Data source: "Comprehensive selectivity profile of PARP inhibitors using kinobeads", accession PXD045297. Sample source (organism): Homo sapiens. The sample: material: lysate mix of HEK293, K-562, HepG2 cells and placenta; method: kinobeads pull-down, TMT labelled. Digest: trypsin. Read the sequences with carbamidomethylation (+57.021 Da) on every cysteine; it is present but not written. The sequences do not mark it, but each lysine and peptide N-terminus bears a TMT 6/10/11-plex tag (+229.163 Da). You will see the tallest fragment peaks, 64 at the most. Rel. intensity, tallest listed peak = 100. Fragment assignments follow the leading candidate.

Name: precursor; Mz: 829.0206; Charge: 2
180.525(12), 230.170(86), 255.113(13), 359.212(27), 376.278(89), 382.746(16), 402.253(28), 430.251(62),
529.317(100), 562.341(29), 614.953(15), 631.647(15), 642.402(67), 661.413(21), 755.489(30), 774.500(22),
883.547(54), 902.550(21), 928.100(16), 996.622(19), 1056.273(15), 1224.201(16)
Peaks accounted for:
376.278: y1
562.341: y3
661.413: y4
774.500: y5
902.550: y6
359.212: b1
430.251: b2
529.317: b3
642.402: b4
755.489: b5
883.547: b6
996.622: b7
402.253: a2
230.170: cleaved tag
Call: EAVLLQLVADK
Certainty: very strong, 99%
Mods: only the fixed ones
Calculated mass: 1656.0228 Da
Bonds covered: 9 of 10
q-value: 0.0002
Taxon: Homo sapiens
Peptide ends: one end was not made by the enzyme
Residues whose order the peaks leave open: A9-D10